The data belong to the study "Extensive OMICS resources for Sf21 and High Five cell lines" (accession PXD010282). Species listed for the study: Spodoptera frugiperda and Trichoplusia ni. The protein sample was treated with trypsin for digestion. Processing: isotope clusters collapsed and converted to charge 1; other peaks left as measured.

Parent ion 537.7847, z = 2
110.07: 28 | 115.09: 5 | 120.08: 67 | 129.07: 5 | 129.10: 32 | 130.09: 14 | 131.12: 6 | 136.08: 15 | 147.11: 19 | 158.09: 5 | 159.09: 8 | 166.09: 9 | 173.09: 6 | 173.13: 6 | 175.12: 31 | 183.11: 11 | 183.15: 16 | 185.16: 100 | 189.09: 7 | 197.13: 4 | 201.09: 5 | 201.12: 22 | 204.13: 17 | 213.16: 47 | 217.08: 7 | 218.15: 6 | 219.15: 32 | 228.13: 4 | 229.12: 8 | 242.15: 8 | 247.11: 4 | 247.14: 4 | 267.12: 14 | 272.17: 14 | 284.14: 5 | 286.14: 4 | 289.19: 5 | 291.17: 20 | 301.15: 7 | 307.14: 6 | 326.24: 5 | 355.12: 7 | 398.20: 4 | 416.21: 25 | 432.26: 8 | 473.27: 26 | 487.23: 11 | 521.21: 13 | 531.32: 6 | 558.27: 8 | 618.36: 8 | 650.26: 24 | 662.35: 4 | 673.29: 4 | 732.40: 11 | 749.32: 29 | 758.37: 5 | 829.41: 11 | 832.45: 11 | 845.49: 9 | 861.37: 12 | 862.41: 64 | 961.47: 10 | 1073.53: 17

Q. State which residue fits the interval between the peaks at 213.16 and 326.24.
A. Spacing 113.08 -> leucine or isoleucine (L/I), residue mass 113.08.

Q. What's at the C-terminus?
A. That is arginine (R).

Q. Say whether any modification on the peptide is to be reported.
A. Yep: carbamidomethylation on C6.

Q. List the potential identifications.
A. IVLVEC(+57.02)GER
Certainty: almost certain, 99%

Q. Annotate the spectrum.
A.
- a(2), 185.16
- y(7), 862.41
- b(2), 213.16
- y(1), 175.12
- y(6), 749.32
- y(5), 650.26
- y(4), 521.21
- y(8), 961.47
- b(3), 326.24
- y(1)-17, 158.09

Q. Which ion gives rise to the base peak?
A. m/z 185.16, ion a(2), the first 2 residues (IV), charge 1+, minus CO.

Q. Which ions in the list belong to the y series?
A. y1, y4, y5, y6, y7 and y8.

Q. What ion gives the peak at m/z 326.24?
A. The peak at m/z 326.24 belongs to b(3), i.e. the first 3 residues (IVL), charge 1+.